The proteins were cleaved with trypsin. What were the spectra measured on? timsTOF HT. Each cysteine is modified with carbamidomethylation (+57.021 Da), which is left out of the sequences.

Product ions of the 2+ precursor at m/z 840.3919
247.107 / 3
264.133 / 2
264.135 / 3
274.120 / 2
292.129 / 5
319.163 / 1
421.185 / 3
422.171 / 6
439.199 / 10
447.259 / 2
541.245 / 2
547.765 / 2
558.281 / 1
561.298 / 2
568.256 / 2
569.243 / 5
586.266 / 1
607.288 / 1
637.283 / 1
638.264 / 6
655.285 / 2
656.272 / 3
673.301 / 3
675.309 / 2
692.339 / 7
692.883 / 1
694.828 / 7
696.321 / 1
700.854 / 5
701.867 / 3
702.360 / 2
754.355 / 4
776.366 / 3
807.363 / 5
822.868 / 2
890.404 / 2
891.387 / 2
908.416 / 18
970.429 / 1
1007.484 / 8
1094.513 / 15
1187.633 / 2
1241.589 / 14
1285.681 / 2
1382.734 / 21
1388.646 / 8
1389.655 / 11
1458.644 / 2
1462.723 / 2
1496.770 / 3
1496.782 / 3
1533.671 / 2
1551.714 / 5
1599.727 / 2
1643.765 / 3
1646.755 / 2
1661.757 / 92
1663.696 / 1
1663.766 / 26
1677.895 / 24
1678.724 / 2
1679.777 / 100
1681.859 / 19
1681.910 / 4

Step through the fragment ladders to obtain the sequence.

Precursor m/z 840.3919 at 2+ works out to 1678.769 Da neutral mass.

Series: y; read from: C-terminus; start: water plus a proton (19.018):
y(n) 319.163: +300.145 = unidentified residues
y(n) 447.259: +128.096 = K
y(n) 561.298: +114.039 = N
y(n) 692.339: +131.041 = M
y(n) 807.363: +115.024 = D
y(n) 908.416: +101.053 = T
y(n) 1007.484: +99.068 = V
y(n) 1094.513: +87.029 = S
y(n) 1241.589: +147.076 = F
y(n) 1388.646: +147.057 = F
y(n) 1551.714: +163.068 = Y
End of the y ladder to MH+: 128.06 = Q

b ions: N-terminus first, starting mass one proton (1.007):
b2 292.129: +291.122 = a gap that fits Q + Y (order open)
b3 439.199: +147.070 = F
b4 586.266: +147.067 = F
b5 673.301: +87.035 = S
b(n) 1533.671: +860.370 = unidentified residues
Last b ion to whole peptide (MH+, less water): 128.09 = K

Between the cleavages of b 1533.671 and y 319.163, by the precursor mass: 172.05 = a gap that fits D + G (order open)

Result: QYFFSVTDMNK[gap 172.05]K, incomplete where a mass is shown.

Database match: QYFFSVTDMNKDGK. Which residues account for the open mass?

The gap of 172.05 is DG, calculated 172.048.
The whole peptide comes to 1678.766 Da, against 1678.769 measured.

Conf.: very high, 99%
Assigned peaks: y3 (319.163) | y4 (447.259) | y5 (561.298) | y6 (692.339) | y7 (807.363) | y8 (908.416) | y9 (1007.484) | y10 (1094.513) | y10++ (547.765) | y11 (1241.589) | y12 (1388.646) | y12++ (694.828) | y13 (1551.714) | y13++ (776.366) | b2 (292.129) | b3 (439.199) | b4 (586.266) | b5 (673.301) | b13 (1533.671) | y6-NH3 (675.309) | y8-H2O (890.404) | y8-NH3 (891.387) | b2-H2O (274.120) | b3-H2O (421.185) | b3-NH3 (422.171) | b4-H2O (568.256) | b4-NH3 (569.243) | b5-H2O (655.285) | b5-NH3 (656.272) | b6-H2O (754.355) | b8-H2O (970.429) | b12-H2O (1458.644) | a2 (264.135) | prec (1679.777) | y12 M+1 (1389.655)